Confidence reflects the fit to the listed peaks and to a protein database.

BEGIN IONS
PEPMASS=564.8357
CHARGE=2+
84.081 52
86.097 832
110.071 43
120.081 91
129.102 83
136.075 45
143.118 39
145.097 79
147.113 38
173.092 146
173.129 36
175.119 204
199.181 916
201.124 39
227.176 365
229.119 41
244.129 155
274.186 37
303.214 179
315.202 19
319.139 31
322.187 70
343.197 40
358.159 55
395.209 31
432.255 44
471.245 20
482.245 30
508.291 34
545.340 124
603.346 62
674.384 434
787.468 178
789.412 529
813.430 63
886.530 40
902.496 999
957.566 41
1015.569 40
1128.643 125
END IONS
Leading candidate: LIIDELEKR
Estimated probability: 99%
Close rivals: nothing close
Mods: none
Elemental formula: C50H89N13O16
Explained intensity: 77%
Cleavages seen: 8 of 8
Taxon: Verticillium dahliae
Identified fragments:
ion	m/z
K-NH3 immonium	84.081
L/I immonium	86.097
y1	175.119
a2	199.181
internal ID-CO	201.124
b2	227.176
internal ID	229.119
y2	303.214
internal IDE	358.159
y6++	395.209
y3	432.255
internal IIDE	471.245
y8++	508.291
y4	545.340
y5	674.384
y6	789.412
y7	902.496
y8	1015.569

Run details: The analysed material came from Verticillium dahliae JR2. The sample: strain: JR2; material: mycelium; medium: potato dextrose medium; time: 72 h growth; extract: GFP-Trap affinity pull-down. Digestion was done with trypsin. Mass spectrometer used: Q Exactive HF. Fragment peaks have been charge-reduced to 1+ wherever their charge could be determined.